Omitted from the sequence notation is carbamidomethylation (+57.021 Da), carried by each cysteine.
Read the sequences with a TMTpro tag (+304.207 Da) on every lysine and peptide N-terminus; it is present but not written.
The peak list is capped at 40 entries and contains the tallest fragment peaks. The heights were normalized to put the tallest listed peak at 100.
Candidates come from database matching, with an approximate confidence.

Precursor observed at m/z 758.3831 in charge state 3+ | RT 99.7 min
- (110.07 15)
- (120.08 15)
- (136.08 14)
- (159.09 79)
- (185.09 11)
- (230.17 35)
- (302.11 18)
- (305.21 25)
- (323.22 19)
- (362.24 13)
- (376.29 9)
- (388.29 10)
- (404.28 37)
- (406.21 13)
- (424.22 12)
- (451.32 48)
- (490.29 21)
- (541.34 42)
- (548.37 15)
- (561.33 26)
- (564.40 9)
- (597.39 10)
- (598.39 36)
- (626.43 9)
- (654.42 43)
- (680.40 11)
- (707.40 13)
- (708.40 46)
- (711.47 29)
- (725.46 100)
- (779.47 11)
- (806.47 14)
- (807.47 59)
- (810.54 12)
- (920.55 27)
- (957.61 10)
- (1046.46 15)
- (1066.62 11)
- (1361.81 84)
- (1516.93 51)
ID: VHLAPPQTWTGYDPSWN - fairly confident
Modified residues: only the fixed ones
Theoretical neutral mass: 2272.1238 Da
Precursor error: +1.6 ppm
Explained intensity: 38%
Protein: Alpha-1,3-mannosyl-glycoprotein 2-beta-N-acetylglucosaminyltransferase (Mgat1, P27808)
Location: 431-447
Measured neutral mass: 2272.127 Da
Stretches of unproven order: P5-N17
Matched peaks:
- (110.07 15) <imm H>
- (120.08 15) <?>
- (136.08 14) <imm Y>
- (159.09 79) <imm W>
- (185.09 11) <?>
- (230.17 35) <?>
- (302.11 18) <y2-NH3>
- (305.21 25) <whole tag>
- (323.22 19) <?>
- (362.24 13) <?>
- (376.29 9) <a1>
- (388.29 10) <?>
- (404.28 37) <b1>
- (406.21 13) <?>
- (424.22 12) <int. PPQT>
- (451.32 48) <?>
- (490.29 21) <?>
- (541.34 42) <b2>
- (548.37 15) <?>
- (561.33 26) <?>
- (564.40 9) <?>
- (597.39 10) <?>
- (598.39 36) <?>
- (626.43 9) <a3>
- (654.42 43) <b3>
- (680.40 11) <?>
- (707.40 13) <?>
- (708.40 46) <?>
- (711.47 29) <?>
- (725.46 100) <b4>
- (779.47 11) <?>
- (806.47 14) <?>
- (807.47 59) <?>
- (810.54 12) <?>
- (920.55 27) <?>
- (957.61 10) <?>
- (1046.46 15) <?>
- (1066.62 11) <?>
- (1361.81 84) <?>
- (1516.93 51) <?>

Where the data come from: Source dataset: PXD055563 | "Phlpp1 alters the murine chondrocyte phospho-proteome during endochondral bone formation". The biological material was derived from Mus musculus. The sample: material: chondrocytes; extract: total protein (unenriched); fraction: 09. The enzyme used for digestion was trypsin. Instrument = Orbitrap Fusion Lumos.